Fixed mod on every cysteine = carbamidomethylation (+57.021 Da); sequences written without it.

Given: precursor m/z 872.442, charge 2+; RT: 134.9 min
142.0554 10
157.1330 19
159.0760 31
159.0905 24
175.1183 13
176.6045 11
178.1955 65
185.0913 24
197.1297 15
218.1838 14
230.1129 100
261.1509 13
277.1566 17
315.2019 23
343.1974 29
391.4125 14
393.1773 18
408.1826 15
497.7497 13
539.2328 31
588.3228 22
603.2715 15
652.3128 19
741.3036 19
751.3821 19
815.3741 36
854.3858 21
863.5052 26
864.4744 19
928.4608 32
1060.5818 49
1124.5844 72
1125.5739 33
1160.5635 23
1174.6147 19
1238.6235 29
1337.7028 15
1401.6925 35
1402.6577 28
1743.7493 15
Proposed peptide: SAAIYNPVIYIMM(+15.99)NK
Est. probability: 90%
Also possible: SAAIYNPVIYIM(+15.99)MNK (10%)
Positional isomers that this scan does not fully resolve.
Molecular formula: C79H126N18O22S2 | Monoisotopic mass: 1742.8736 Da | Cleavages seen: 10 of 14 | Taxon: Homo sapiens | Observed mass: 1742.869 Da | Order taken from the database: S1-A2, P7-V8, M12-M13, N14-K15
Peaks accounted for, assuming the first:
b_2 159.0760
internal PV 197.1297
b_3 230.1129
y_2 261.1509
internal IY 277.1566
a_4 315.2019
b_4 343.1974
y_4 539.2328
b_6-NH3 603.2715
y_5 652.3128
y_6-CH4SO 751.3821
y_6 815.3741
y_7 928.4608
y_9-CH4SO 1060.5818
y_9 1124.5844
y_10 1238.6235
y_11 1401.6925

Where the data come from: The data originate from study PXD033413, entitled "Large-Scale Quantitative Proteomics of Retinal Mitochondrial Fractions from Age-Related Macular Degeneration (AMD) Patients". The biological source of the sample is Homo sapiens. The sample: material: retinal pigment epithelium, organelle-enriched fraction; clinical group: early AMD (Minnesota Grading System stage 2). The proteins had been digested by trypsin. Spectra from Orbitrap Fusion Lumos.